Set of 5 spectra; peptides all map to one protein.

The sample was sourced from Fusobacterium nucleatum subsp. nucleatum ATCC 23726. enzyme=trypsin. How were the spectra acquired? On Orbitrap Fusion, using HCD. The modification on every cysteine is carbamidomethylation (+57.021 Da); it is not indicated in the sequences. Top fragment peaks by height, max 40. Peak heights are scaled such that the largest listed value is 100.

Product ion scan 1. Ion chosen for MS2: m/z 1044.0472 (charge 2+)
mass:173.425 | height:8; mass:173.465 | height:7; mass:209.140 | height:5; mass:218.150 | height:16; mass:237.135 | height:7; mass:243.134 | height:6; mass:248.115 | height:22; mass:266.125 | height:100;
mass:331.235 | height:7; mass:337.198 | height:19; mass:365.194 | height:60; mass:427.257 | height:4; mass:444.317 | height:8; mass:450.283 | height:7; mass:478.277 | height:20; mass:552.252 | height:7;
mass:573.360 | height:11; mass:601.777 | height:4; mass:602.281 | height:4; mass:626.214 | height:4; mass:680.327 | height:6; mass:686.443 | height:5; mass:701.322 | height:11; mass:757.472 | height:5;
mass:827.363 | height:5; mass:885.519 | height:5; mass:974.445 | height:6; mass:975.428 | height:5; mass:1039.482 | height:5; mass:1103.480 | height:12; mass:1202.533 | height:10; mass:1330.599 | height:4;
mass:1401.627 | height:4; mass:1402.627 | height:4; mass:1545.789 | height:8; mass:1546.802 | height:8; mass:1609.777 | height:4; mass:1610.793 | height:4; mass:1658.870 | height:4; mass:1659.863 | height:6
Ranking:
  GAHVISDM[Oxidation]FEVQAIELIAK (confidence 0.99)
Interpreted peaks:
mass:173.425 | height:8 | annotation:unassigned; mass:173.465 | height:7 | annotation:unassigned; mass:209.140 | height:5 | annotation:int HV-CO; mass:218.150 | height:16 | annotation:y2+; mass:237.135 | height:7 | annotation:int HV; mass:243.134 | height:6 | annotation:int IE; mass:248.115 | height:22 | annotation:b3-H2O+; mass:266.125 | height:100 | annotation:b3+;
mass:331.235 | height:7 | annotation:y3+; mass:337.198 | height:19 | annotation:a4+; mass:365.194 | height:60 | annotation:b4+; mass:427.257 | height:4 | annotation:int AIEL; mass:444.317 | height:8 | annotation:y4+; mass:450.283 | height:7 | annotation:a5+; mass:478.277 | height:20 | annotation:b5+; mass:552.252 | height:7 | annotation:b10++;
mass:573.360 | height:11 | annotation:y5+; mass:601.777 | height:4 | annotation:b11++; mass:602.281 | height:4 | annotation:b11++ iso1; mass:626.214 | height:4 | annotation:unassigned; mass:680.327 | height:6 | annotation:b7+; mass:686.443 | height:5 | annotation:y6+; mass:701.322 | height:11 | annotation:b13++; mass:757.472 | height:5 | annotation:y7+;
mass:827.363 | height:5 | annotation:b8+; mass:885.519 | height:5 | annotation:unassigned; mass:974.445 | height:6 | annotation:b9+; mass:975.428 | height:5 | annotation:unassigned; mass:1039.482 | height:5 | annotation:b10-CH4SO+; mass:1103.480 | height:12 | annotation:b10+; mass:1202.533 | height:10 | annotation:b11+; mass:1330.599 | height:4 | annotation:b12+;
mass:1401.627 | height:4 | annotation:b13+; mass:1402.627 | height:4 | annotation:b13+ iso1; mass:1545.789 | height:8 | annotation:unassigned; mass:1546.802 | height:8 | annotation:unassigned; mass:1609.777 | height:4 | annotation:unassigned; mass:1610.793 | height:4 | annotation:unassigned; mass:1658.870 | height:4 | annotation:unassigned; mass:1659.863 | height:6 | annotation:unassigned

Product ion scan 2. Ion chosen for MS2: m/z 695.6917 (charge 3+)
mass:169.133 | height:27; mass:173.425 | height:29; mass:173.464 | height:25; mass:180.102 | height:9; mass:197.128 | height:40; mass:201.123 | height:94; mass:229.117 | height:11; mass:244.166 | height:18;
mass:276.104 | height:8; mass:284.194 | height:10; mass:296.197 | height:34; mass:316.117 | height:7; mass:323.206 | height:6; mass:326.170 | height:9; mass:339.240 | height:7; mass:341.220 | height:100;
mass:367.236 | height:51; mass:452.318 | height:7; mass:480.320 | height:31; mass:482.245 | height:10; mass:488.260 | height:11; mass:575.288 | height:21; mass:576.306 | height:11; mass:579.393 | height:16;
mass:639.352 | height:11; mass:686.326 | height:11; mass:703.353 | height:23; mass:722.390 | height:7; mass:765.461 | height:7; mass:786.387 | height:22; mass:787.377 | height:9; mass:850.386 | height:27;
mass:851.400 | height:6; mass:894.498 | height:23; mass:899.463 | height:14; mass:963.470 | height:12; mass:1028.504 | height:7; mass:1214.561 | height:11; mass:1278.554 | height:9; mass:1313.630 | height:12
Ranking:
  DIPVVAIVDAELM[Oxidation]QSM[Oxidation]PPK (confidence 0.99)
Interpreted peaks:
mass:169.133 | height:27 | annotation:int PV-CO; mass:173.425 | height:29 | annotation:unassigned; mass:173.464 | height:25 | annotation:unassigned; mass:180.102 | height:9 | annotation:unassigned; mass:197.128 | height:40 | annotation:int PV; mass:201.123 | height:94 | annotation:a2+; mass:229.117 | height:11 | annotation:b2+; mass:244.166 | height:18 | annotation:y2+;
mass:276.104 | height:8 | annotation:int M[Oxidation]Q; mass:284.194 | height:10 | annotation:unassigned; mass:296.197 | height:34 | annotation:int PVV; mass:316.117 | height:7 | annotation:int DAE; mass:323.206 | height:6 | annotation:unassigned; mass:326.170 | height:9 | annotation:b3+; mass:339.240 | height:7 | annotation:unassigned; mass:341.220 | height:100 | annotation:y3+;
mass:367.236 | height:51 | annotation:int PVVA; mass:452.318 | height:7 | annotation:unassigned; mass:480.320 | height:31 | annotation:int PVVAI; mass:482.245 | height:10 | annotation:y8++; mass:488.260 | height:11 | annotation:y4+; mass:575.288 | height:21 | annotation:y5+; mass:576.306 | height:11 | annotation:unassigned; mass:579.393 | height:16 | annotation:unassigned;
mass:639.352 | height:11 | annotation:y6-CH4SO+; mass:686.326 | height:11 | annotation:y6-NH3+; mass:703.353 | height:23 | annotation:y6+; mass:722.390 | height:7 | annotation:unassigned; mass:765.461 | height:7 | annotation:unassigned; mass:786.387 | height:22 | annotation:y7-CH4SO+; mass:787.377 | height:9 | annotation:unassigned; mass:850.386 | height:27 | annotation:y7+;
mass:851.400 | height:6 | annotation:unassigned; mass:894.498 | height:23 | annotation:unassigned; mass:899.463 | height:14 | annotation:y8-CH4SO+; mass:963.470 | height:12 | annotation:y8+; mass:1028.504 | height:7 | annotation:unassigned; mass:1214.561 | height:11 | annotation:unassigned; mass:1278.554 | height:9 | annotation:y11+; mass:1313.630 | height:12 | annotation:unassigned

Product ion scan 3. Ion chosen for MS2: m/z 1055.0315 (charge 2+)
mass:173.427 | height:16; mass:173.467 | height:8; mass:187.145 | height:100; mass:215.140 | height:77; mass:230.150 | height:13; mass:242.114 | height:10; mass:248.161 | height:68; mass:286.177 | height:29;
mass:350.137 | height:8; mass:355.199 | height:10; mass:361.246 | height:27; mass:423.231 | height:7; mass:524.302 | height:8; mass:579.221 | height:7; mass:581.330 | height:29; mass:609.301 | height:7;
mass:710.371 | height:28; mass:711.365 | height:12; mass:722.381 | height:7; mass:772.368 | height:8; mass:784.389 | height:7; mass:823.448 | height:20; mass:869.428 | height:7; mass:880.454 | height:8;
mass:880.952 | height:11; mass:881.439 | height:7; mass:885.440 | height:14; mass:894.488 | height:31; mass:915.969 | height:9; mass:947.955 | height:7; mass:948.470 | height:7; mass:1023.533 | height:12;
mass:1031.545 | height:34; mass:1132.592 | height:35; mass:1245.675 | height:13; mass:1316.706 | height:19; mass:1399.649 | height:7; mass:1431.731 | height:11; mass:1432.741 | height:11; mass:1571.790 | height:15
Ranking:
  TIASTGM[Oxidation]DALTHAIEGYITK (confidence 0.99)
Interpreted peaks:
mass:173.427 | height:16 | annotation:unassigned; mass:173.467 | height:8 | annotation:unassigned; mass:187.145 | height:100 | annotation:a2+; mass:215.140 | height:77 | annotation:b2+; mass:230.150 | height:13 | annotation:y2-H2O+; mass:242.114 | height:10 | annotation:unassigned; mass:248.161 | height:68 | annotation:y2+; mass:286.177 | height:29 | annotation:b3+;
mass:350.137 | height:8 | annotation:unassigned; mass:355.199 | height:10 | annotation:b4-H2O+; mass:361.246 | height:27 | annotation:y3+; mass:423.231 | height:7 | annotation:int ALTH; mass:524.302 | height:8 | annotation:y4+; mass:579.221 | height:7 | annotation:unassigned; mass:581.330 | height:29 | annotation:y5+; mass:609.301 | height:7 | annotation:unassigned;
mass:710.371 | height:28 | annotation:y6+; mass:711.365 | height:12 | annotation:unassigned; mass:722.381 | height:7 | annotation:unassigned; mass:772.368 | height:8 | annotation:unassigned; mass:784.389 | height:7 | annotation:b16-H2O++; mass:823.448 | height:20 | annotation:y7+; mass:869.428 | height:7 | annotation:unassigned; mass:880.454 | height:8 | annotation:unassigned;
mass:880.952 | height:11 | annotation:unassigned; mass:881.439 | height:7 | annotation:unassigned; mass:885.440 | height:14 | annotation:unassigned; mass:894.488 | height:31 | annotation:y8+; mass:915.969 | height:9 | annotation:unassigned; mass:947.955 | height:7 | annotation:y18++; mass:948.470 | height:7 | annotation:unassigned; mass:1023.533 | height:12 | annotation:unassigned;
mass:1031.545 | height:34 | annotation:y9+; mass:1132.592 | height:35 | annotation:y10+; mass:1245.675 | height:13 | annotation:y11+; mass:1316.706 | height:19 | annotation:y12+; mass:1399.649 | height:7 | annotation:unassigned; mass:1431.731 | height:11 | annotation:y13+; mass:1432.741 | height:11 | annotation:y13+ iso1; mass:1571.790 | height:15 | annotation:y15-CH4SO+

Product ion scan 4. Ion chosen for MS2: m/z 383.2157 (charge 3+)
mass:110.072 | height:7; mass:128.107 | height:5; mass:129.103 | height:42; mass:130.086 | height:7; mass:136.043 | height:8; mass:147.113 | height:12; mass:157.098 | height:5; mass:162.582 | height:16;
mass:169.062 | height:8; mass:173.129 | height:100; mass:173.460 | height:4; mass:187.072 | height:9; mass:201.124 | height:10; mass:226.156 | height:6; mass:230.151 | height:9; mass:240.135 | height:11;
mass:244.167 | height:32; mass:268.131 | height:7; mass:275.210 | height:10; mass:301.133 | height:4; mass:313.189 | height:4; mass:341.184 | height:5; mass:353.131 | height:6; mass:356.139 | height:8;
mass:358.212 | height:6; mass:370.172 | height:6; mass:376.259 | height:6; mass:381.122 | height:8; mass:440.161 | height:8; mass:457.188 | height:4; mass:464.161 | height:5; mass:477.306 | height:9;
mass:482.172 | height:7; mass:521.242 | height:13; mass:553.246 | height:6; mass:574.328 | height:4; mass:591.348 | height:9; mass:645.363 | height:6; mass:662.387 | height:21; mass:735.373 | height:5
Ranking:
  SLEGVANTTKK (confidence 0.99)
Interpreted peaks:
mass:110.072 | height:7 | annotation:unassigned; mass:128.107 | height:5 | annotation:unassigned; mass:129.103 | height:42 | annotation:y1-H2O+; mass:130.086 | height:7 | annotation:y1-NH3+; mass:136.043 | height:8 | annotation:unassigned; mass:147.113 | height:12 | annotation:y1+; mass:157.098 | height:5 | annotation:int GV; mass:162.582 | height:16 | annotation:unassigned;
mass:169.062 | height:8 | annotation:int EG-H2O; mass:173.129 | height:100 | annotation:a2+; mass:173.460 | height:4 | annotation:unassigned; mass:187.072 | height:9 | annotation:int EG; mass:201.124 | height:10 | annotation:b2+; mass:226.156 | height:6 | annotation:unassigned; mass:230.151 | height:9 | annotation:y4-H2O++; mass:240.135 | height:11 | annotation:unassigned;
mass:244.167 | height:32 | annotation:unassigned; mass:268.131 | height:7 | annotation:unassigned; mass:275.210 | height:10 | annotation:y2+; mass:301.133 | height:4 | annotation:unassigned; mass:313.189 | height:4 | annotation:unassigned; mass:341.184 | height:5 | annotation:unassigned; mass:353.131 | height:6 | annotation:unassigned; mass:356.139 | height:8 | annotation:unassigned;
mass:358.212 | height:6 | annotation:unassigned; mass:370.172 | height:6 | annotation:unassigned; mass:376.259 | height:6 | annotation:y3+; mass:381.122 | height:8 | annotation:unassigned; mass:440.161 | height:8 | annotation:unassigned; mass:457.188 | height:4 | annotation:unassigned; mass:464.161 | height:5 | annotation:unassigned; mass:477.306 | height:9 | annotation:y4+;
mass:482.172 | height:7 | annotation:unassigned; mass:521.242 | height:13 | annotation:unassigned; mass:553.246 | height:6 | annotation:unassigned; mass:574.328 | height:4 | annotation:y5-NH3+; mass:591.348 | height:9 | annotation:y5+; mass:645.363 | height:6 | annotation:y6-NH3+; mass:662.387 | height:21 | annotation:y6+; mass:735.373 | height:5 | annotation:unassigned

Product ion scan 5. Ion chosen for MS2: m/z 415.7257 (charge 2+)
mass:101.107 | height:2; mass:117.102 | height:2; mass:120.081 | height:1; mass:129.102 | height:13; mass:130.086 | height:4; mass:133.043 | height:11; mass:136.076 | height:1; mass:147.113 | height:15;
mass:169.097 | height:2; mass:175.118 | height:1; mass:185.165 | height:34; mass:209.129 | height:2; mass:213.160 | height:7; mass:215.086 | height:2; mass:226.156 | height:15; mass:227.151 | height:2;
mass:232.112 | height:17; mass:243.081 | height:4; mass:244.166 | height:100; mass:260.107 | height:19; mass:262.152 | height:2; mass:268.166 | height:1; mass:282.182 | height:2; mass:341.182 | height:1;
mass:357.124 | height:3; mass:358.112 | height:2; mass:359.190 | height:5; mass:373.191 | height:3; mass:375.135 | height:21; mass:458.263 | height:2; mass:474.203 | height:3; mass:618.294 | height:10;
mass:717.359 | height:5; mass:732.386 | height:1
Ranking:
  IVCVDPK (confidence 0.99)
Interpreted peaks:
mass:101.107 | height:2 | annotation:Imm-K; mass:117.102 | height:2 | annotation:unassigned; mass:120.081 | height:1 | annotation:unassigned; mass:129.102 | height:13 | annotation:y1-H2O+; mass:130.086 | height:4 | annotation:y1-NH3+; mass:133.043 | height:11 | annotation:Imm-C(cam); mass:136.076 | height:1 | annotation:unassigned; mass:147.113 | height:15 | annotation:y1+;
mass:169.097 | height:2 | annotation:unassigned; mass:175.118 | height:1 | annotation:unassigned; mass:185.165 | height:34 | annotation:a2+; mass:209.129 | height:2 | annotation:unassigned; mass:213.160 | height:7 | annotation:b2+; mass:215.086 | height:2 | annotation:unassigned; mass:226.156 | height:15 | annotation:y2-H2O+; mass:227.151 | height:2 | annotation:unassigned;
mass:232.112 | height:17 | annotation:int VC-CO; mass:243.081 | height:4 | annotation:unassigned; mass:244.166 | height:100 | annotation:y2+; mass:260.107 | height:19 | annotation:int VC; mass:262.152 | height:2 | annotation:unassigned; mass:268.166 | height:1 | annotation:unassigned; mass:282.182 | height:2 | annotation:unassigned; mass:341.182 | height:1 | annotation:y3-H2O+;
mass:357.124 | height:3 | annotation:unassigned; mass:358.112 | height:2 | annotation:unassigned; mass:359.190 | height:5 | annotation:y3+; mass:373.191 | height:3 | annotation:b3+; mass:375.135 | height:21 | annotation:int CVD; mass:458.263 | height:2 | annotation:y4+; mass:474.203 | height:3 | annotation:int VCVD; mass:618.294 | height:10 | annotation:y5+;
mass:717.359 | height:5 | annotation:y6+; mass:732.386 | height:1 | annotation:unassigned

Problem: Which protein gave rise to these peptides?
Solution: Alcohol dehydrogenase, iron-dependent (HMPREF0397_0443, D5RB58).

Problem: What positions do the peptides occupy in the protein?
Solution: SLEGVANTTKK (119-129), IVCVDPK (161-167), DIPVVAIVDAELMQSMPPK (168-186), TIASTGMDALTHAIEGYITK (187-206), GAHVISDMFEVQAIELIAK (207-225).

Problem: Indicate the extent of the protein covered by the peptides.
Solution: A total of 76 of 234 residues (32%).